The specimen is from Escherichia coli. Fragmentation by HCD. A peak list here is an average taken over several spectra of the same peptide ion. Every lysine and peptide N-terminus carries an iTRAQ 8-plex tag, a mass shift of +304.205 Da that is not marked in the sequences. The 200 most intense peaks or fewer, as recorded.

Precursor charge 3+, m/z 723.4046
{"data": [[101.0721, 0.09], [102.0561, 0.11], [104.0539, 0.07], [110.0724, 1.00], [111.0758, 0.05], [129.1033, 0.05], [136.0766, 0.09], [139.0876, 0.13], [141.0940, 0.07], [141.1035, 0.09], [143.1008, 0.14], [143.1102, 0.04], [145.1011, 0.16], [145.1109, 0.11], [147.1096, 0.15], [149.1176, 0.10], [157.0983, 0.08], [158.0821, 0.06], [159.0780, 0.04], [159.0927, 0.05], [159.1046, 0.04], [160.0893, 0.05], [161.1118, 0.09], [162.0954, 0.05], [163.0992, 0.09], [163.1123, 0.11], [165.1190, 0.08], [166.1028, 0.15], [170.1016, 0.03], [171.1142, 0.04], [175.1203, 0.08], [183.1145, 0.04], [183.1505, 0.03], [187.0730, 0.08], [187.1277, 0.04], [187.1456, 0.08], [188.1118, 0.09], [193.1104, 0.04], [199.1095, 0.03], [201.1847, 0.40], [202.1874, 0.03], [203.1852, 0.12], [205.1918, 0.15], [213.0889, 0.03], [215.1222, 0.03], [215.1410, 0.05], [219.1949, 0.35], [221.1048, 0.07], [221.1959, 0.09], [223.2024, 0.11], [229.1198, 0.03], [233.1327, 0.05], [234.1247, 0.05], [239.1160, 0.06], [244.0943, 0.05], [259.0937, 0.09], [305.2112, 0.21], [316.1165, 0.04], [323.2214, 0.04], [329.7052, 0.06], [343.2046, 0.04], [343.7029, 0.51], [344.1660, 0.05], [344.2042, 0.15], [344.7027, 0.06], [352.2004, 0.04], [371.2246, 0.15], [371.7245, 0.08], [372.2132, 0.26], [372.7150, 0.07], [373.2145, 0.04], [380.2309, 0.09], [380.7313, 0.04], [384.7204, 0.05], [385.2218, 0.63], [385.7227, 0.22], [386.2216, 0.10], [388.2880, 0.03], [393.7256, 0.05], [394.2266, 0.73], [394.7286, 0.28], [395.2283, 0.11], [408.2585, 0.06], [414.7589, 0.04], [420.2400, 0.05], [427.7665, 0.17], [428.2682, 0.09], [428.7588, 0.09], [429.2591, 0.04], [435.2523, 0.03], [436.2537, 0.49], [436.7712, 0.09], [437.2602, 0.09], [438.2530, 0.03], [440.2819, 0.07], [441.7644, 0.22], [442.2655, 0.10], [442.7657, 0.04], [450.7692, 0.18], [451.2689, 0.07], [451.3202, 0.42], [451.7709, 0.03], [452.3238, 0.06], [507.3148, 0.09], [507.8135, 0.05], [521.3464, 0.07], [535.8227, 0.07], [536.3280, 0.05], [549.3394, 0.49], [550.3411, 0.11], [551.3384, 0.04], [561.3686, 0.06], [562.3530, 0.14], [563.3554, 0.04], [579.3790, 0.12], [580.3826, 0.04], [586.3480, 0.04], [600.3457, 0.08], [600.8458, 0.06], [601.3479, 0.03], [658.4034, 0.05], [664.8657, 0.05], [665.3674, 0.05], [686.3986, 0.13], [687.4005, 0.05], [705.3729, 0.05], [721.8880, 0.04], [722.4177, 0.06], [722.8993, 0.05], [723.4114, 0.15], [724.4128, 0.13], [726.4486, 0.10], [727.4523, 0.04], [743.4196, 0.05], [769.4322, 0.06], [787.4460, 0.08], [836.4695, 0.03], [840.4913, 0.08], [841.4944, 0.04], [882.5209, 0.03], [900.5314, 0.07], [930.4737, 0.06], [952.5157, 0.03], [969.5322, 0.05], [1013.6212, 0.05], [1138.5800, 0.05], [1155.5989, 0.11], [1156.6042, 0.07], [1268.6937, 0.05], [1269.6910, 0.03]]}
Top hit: MIHTLLGEENFQK, 0.99
Mods: only the fixed ones
Molecular formula: C83[13C]14H158N24[15N]2O27S
Order not fixed by the main ion series: none
Peak identities: 101.0721 imm(Q), 102.0561 imm(E), 104.0539 imm(M), 110.0724 imm(H), 111.0758 imm(H) iso1, 159.0780 GE-CO internal, 171.1142 LG internal, 187.0730 GE internal, 187.1456 TL-CO internal, 215.1410 TL internal, 221.1048 HT-H2O internal, 239.1160 HT internal, 244.0943 EN internal, 259.0937 EE internal, 305.2112 cleaved tag, 316.1165 GEE internal, 343.7029 b3^2+, 344.2042 b3^2+ iso1, 344.7027 b3^2+ iso2, 352.2004 IHT internal, 385.2218 b4-H2O^2+, 385.7227 b4-H2O^2+ iso1, 386.2216 b4-H2O^2+ iso2, 394.2266 b4^2+, 394.7286 b4^2+ iso1, 395.2283 b4^2+ iso2, 408.2585 a1, 436.2537 b1, 437.2602 b1 iso1, 441.7644 b5-H2O^2+, 442.2655 b5-H2O^2+ iso1, 442.7657 b5-H2O^2+ iso2, 450.7692 b5^2+, 451.2689 b5^2+ iso1, 451.3202 y1, 451.7709 b5^2+ iso2, 452.3238 y1 iso1, 507.3148 b6^2+, 507.8135 b6^2+ iso1, 521.3464 a2, 535.8227 b7^2+, 536.3280 b7^2+ iso1, 549.3394 b2, 550.3411 b2 iso1, 551.3384 b2 iso2, 561.3686 y2-H2O, 562.3530 y2-NH3, 563.3554 y2-NH3 iso1, 579.3790 y2, 580.3826 y2 iso1, 600.3457 b8^2+, 600.8458 b8^2+ iso1, 601.3479 b8^2+ iso2, 658.4034 a3, 664.8657 b9^2+, 665.3674 b9^2+ iso1, 686.3986 b3, 687.4005 b3 iso1, 723.4114 parent^3+, 726.4486 y3, 727.4523 y3 iso1, 769.4322 b4-H2O, 787.4460 b4, 840.4913 y4, 841.4944 y4 iso1, 882.5209 b5-H2O, 900.5314 b5, 952.5157 y5-NH3, 969.5322 y5, 1013.6212 b6, 1138.5800 y7-NH3, 1155.5989 y7, 1156.6042 y7 iso1, 1268.6937 y8, 1269.6910 y8 iso1